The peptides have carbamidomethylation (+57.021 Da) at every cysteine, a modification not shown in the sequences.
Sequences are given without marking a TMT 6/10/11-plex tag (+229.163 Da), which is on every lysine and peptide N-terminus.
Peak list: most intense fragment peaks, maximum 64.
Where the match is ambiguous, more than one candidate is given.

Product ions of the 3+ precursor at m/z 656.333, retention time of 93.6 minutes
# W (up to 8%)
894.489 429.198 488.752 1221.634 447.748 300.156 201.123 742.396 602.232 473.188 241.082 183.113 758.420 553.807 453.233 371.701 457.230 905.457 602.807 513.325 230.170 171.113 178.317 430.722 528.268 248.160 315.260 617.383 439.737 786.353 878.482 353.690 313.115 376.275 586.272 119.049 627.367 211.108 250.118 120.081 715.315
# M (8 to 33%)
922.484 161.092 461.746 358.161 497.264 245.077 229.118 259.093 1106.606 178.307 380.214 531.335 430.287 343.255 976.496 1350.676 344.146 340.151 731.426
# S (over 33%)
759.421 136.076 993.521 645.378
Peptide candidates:
1) ISTNNYALDEVEEVAA - high
Mods: only the fixed ones
Elemental formula: C82[13C]4H136N19[15N]O32
Monoisotopic mass: 1965.9734 Da
Annotation: [(759.421, "b5"), (136.076, "imm(Y)"), (993.521, "b7"), (645.378, "b4"), (922.484, "b6"), (161.092, "y2"), (358.161, "int. LDE"), (245.077, "int. DE"), (229.118, "int. LD"), (259.093, "int. EE"), (1106.606, "b8"), (531.335, "b3"), (430.287, "b2"), (343.255, "b1"), (976.496, "b7-NH3"), (1350.676, "b10"), (344.146, "int. DEV"), (340.151, "int. LDE-H2O"), (731.426, "a5"), (894.489, "a6"), (429.198, "int. ALDE"), (1221.634, "b9"), (300.156, "int. ALD"), (201.123, "int. LD-CO"), (742.396, "b5-NH3"), (473.188, "int. DEVE"), (241.082, "int. EE-H2O"), (457.230, "int. LDEV"), (905.457, "b6-NH3"), (513.325, "b3-H2O"), (230.170, "intact tag"), (171.113, "int. VA"), (315.260, "a1"), (617.383, "a4"), (627.367, "b4-H2O")]

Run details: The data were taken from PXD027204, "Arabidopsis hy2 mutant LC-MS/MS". Organism of origin: Arabidopsis thaliana. Conditions of this sample: strain: Col-4; material: seedlings; genotype: wild type; medium: half-strength Murashige and Skoog, 1% sucrose, agar; fraction: 5. For digestion, trypsin was used. For these measurements the instrument was Orbitrap Fusion Lumos and fragmentation was done by HCD.